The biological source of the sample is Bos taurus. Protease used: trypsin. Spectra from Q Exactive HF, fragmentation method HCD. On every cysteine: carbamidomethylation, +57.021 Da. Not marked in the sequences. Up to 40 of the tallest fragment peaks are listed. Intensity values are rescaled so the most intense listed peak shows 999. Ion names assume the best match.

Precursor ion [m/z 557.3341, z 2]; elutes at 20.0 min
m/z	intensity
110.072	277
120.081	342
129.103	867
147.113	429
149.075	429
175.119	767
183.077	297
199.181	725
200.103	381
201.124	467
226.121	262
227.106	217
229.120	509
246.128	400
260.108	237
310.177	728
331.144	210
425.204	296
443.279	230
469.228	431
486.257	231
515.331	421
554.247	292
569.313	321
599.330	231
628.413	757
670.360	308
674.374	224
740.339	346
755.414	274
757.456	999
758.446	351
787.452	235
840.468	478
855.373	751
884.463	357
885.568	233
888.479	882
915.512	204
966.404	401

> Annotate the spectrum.
y1 = 175.119, y4 = 515.331, y5 = 628.413, y6 = 757.456, y7 = 885.568, y7++ = 443.279, b2 = 229.120, b4 = 486.257, b5 = 599.330, b4-NH3 = 469.228, a2 = 201.124

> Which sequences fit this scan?
1) LDKELLVQR (confidence 99%)